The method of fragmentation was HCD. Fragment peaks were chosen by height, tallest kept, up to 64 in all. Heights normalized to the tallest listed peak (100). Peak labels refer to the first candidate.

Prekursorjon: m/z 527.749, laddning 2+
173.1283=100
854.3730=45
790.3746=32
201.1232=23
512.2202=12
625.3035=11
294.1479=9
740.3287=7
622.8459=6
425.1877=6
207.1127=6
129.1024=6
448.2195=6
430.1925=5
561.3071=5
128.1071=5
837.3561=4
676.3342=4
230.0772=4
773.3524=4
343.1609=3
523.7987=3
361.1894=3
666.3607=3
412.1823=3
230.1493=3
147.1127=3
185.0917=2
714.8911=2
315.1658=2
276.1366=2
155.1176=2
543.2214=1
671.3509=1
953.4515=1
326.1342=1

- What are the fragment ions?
  - 147.1127: y1
- 294.1479: y2
- 425.1877: y3
- 512.2202: y4
- 625.3035: y5
- 740.3287: y6
- 854.3730: y7
- 201.1232: b2
- 315.1658: b3
- 430.1925: b4
- 129.1024: y1-H2O
- 230.1493: y2-CH4SO
- 276.1366: y2-H2O
- 361.1894: y3-CH4SO
- 448.2195: y4-CH4SO
- 561.3071: y5-CH4SO
- 676.3342: y6-CH4SO
- 790.3746: y7-CH4SO
- 412.1823: b4-H2O
- 173.1283: a2
- 230.0772: int. ND
- 343.1609: int. NDL

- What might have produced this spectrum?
  TVNDLSMM(+15.99)K, confident

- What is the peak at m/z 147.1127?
  For m/z 147.1127, the assignment is y1: the last residue (K), charge 1+.

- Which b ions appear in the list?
  b2, b3 and b4.

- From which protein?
  Carnosine N-methyltransferase (CARNMT1, Q8N4J0), residues 387 to 395.